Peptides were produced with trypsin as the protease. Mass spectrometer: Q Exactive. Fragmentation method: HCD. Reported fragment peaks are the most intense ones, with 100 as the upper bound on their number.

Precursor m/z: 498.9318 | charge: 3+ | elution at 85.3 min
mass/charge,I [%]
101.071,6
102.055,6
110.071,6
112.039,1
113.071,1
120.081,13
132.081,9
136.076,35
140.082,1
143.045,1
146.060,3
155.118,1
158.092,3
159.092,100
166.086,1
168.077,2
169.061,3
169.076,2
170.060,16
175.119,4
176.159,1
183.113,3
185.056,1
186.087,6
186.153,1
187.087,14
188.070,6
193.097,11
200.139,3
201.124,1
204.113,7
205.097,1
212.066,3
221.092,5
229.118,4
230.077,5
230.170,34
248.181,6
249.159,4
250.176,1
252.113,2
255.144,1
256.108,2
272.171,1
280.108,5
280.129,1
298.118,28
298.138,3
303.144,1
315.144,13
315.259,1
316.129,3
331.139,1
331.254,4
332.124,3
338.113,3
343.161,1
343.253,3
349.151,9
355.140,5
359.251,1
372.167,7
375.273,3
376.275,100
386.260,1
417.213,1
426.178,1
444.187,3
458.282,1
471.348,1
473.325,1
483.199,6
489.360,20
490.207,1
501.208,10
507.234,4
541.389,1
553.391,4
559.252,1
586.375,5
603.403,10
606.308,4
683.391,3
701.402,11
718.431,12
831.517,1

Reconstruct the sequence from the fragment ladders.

Precursor record: m/z 498.9318 | charge 3+ | neutral mass 1493.774 Da.

y-ion series, C-terminus onward, starting at 19.018 (water plus a proton):
y1 376.275: +357.257 = K(+229.16)
y2 489.360: +113.085 = L/I
y3 603.403: +114.043 = N
y4 718.431: +115.028 = D
y5 831.517: +113.086 = L/I
Step from the final y ion to the whole peptide (MH+): 663.26 = an unresolved gap

The b ladder begins at 1.007 (a proton) and is read from the N-terminus:
b2 316.129: +315.122 = a mass that would fit E + W
b3 444.187: +128.058 = Q
b4 501.208: +57.021 = G

b 501.208 plus y 831.517 differs from the neutral mass plus two protons by 163.06 = Y

From these steps alone: [315.122 Da]QGYLDNLK(+229.16). L stands for leucine or isoleucine, which have the same mass.

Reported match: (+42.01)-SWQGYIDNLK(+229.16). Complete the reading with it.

315.122 = (+42.01)-SW (calculated 315.122)
Total: 1493.772 Da calculated, 1493.774 Da from the precursor.

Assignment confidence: 99%
Peak labels: immonium Q (101.071), a1 (102.055), immonium Y (136.076), internal QG-CO (158.092), immonium W (159.092), internal QG (186.087), internal GY-CO (193.097), internal ID-CO (201.124), internal GY (221.092), internal ID (229.118), internal DN (230.077), intact tag (230.170), b2-H2O (298.118), internal WQ (315.144), b2 (316.129), internal IDN (343.161), internal QGY (349.151), y1-NH3 (359.251), internal WQG (372.167), y1 (376.275), b3-H2O (426.178), b3 (444.187), y2-H2O (471.348), b4-H2O (483.199), y2 (489.360), b4 (501.208), y3-NH3 (586.375), y3 (603.403), y4-NH3 (701.402), y4 (718.431), y5 (831.517)